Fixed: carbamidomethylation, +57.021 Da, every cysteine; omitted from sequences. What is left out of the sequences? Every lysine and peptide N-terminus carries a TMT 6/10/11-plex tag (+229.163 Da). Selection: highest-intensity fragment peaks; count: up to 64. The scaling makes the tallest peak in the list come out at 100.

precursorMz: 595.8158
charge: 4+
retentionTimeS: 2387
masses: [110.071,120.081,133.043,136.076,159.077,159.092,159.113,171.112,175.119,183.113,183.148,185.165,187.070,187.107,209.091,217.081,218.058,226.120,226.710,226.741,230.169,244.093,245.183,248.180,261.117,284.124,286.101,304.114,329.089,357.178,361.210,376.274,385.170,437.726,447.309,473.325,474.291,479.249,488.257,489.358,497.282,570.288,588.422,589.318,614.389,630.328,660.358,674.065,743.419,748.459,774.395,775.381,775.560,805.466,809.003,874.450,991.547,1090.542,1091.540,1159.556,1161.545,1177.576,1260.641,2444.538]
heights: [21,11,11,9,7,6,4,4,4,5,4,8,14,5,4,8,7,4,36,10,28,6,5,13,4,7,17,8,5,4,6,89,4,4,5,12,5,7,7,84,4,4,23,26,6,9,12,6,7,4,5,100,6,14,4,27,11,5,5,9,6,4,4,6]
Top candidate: MLDADVTDSVIGEGCVIK - confident, 99%
Chemical formula: C96[13C]8H176N22[15N]2O34S2
Precursor error: -3.8 ppm
Matched intensity: 68%
Bond coverage: 14 of 17
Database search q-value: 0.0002
Precursor neutral mass: 2379.234 Da
Stretches of unproven order: T7-D8, V10-I11, G12-E13
Marked peaks:
* 133.043 = imm. C(cam)
* 159.077 = int(DA-CO)
* 159.113 = int(SV-CO)
* 171.112 = int(IG)
* 187.070 = int(DA)
* 187.107 = int(SV)
* 217.081 = int(TD)
* 218.058 = int(GC)
* 230.169 = cleaved tag
* 244.093 = int(GEG)
* 245.183 = y2^2
* 286.101 = int(TDS-H2O)
* 304.114 = int(TDS)
* 357.178 = int(IGEG)
* 361.210 = b1
* 376.274 = y1
* 474.291 = b2
* 489.358 = y2
* 588.422 = y3
* 589.318 = b3
* 660.358 = b4
* 748.459 = y4
* 775.381 = b5
* 805.466 = y5
* 874.450 = b6
* 991.547 = y7
* 1090.542 = b8
* 1091.540 = b8 13C
* 1159.556 = b9-H2O
* 1177.576 = b9

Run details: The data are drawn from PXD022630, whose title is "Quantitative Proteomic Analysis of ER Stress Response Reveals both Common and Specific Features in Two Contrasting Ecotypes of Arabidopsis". This sample is of Arabidopsis thaliana origin. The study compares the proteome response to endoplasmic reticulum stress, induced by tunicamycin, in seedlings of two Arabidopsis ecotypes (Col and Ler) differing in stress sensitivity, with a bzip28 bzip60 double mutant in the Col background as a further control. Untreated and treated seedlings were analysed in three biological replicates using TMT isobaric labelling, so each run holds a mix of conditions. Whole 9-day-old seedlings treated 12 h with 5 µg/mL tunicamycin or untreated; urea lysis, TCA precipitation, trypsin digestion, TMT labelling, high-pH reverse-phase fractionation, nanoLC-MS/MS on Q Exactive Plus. Sample details: material: whole seedlings. Digestion: trypsin. Precursors were fragmented using HCD.